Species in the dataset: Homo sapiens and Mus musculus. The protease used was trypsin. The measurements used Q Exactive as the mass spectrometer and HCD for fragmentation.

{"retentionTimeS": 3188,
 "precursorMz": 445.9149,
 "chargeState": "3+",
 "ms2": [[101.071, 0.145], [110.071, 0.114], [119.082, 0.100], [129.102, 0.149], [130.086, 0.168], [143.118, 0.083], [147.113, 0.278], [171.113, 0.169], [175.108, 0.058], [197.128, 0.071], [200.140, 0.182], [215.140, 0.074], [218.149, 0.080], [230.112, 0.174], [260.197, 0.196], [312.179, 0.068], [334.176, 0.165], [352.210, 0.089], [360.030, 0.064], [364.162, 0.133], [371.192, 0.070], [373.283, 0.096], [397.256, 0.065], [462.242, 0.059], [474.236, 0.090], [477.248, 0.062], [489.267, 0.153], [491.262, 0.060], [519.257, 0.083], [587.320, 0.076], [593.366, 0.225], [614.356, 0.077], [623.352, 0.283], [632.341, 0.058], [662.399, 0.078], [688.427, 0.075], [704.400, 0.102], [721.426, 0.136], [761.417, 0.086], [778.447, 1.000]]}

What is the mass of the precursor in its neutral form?
Multiplying (m/z − 1.00728) by 3 gives a neutral mass of 1334.723 Da.

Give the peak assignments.
- 101.071: immonium Q
- 110.071: immonium H
- 129.102: y1-H2O
- 130.086: y1-NH3
- 147.113: y1
- 230.112: b2
- 260.197: y2
- 312.179: y5 2+
- 364.162: int(PEH)
- 371.192: int(QLE)
- 397.256: y3
- 477.248: int(LPEH)
- 623.352: y5

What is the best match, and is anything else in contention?
TQLEQLPEHIK
Reliability: almost certain, 99%
Competing matches: none
Probably co-isolated: IGQGYLIK (2+, m/z 446.27): b2 171.113, y3 373.283, b5 519.257, y5 593.366, b6 632.341, y6 721.426, y7 778.447